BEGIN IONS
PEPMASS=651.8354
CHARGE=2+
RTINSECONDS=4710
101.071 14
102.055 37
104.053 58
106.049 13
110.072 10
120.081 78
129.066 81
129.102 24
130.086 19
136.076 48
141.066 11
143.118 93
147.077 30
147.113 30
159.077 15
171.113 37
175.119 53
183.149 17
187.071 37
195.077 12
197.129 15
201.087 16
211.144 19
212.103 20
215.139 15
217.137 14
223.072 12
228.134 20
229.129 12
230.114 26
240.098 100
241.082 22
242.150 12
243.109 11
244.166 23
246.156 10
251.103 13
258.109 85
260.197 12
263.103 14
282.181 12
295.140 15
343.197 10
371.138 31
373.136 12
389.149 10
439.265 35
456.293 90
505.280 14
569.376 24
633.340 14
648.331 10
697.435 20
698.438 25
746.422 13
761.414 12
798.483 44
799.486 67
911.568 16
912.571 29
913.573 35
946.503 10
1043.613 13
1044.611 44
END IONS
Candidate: GLGEAEIQNMIK
Assignment confidence: 90%
Modified residues: none
Monoisotopic mass: 1301.6649 Da
Error: -6.7 ppm
Bonds covered: 8 of 11
Protein match: 33 kDa chaperonin (hslO, P64400)
Protein positions: 251-262
Protein's organism: Staphylococcus aureus
Order not shown by the fragments: G1-L2, A5-E6, N9-M10
Fragment assignments: {"y1+": 147.113, "y2+": 260.197, "y4+": 505.280, "y5+": 633.340, "y6+": 746.422, "y8+": 946.503, "b2+": 171.113, "b3+": 228.134, "y1-H2O+": 129.102, "y1-NH3+": 130.086, "a2+": 143.118, "imm. Q": 101.071, "imm. E": 102.055, "imm. M": 104.053}
Likely co-fragmented peptide: EQMLTQIPLAR (2+), giving y1+ 175.119, y2+ 246.156, b2+ 258.109, b3+ 389.149, y4+ 456.293, y5+ 569.376, y6+ 697.435, y7+ 798.483, y8+ 911.568

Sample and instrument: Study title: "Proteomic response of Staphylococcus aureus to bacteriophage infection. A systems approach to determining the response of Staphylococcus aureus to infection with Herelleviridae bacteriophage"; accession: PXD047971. The sample originates from Staphylococcus aureus. The sample: strain: SA191REV (sequence type 239); material: cells; medium: LB. The digesting enzyme was trypsin. The spectra were recorded on Q Exactive HF.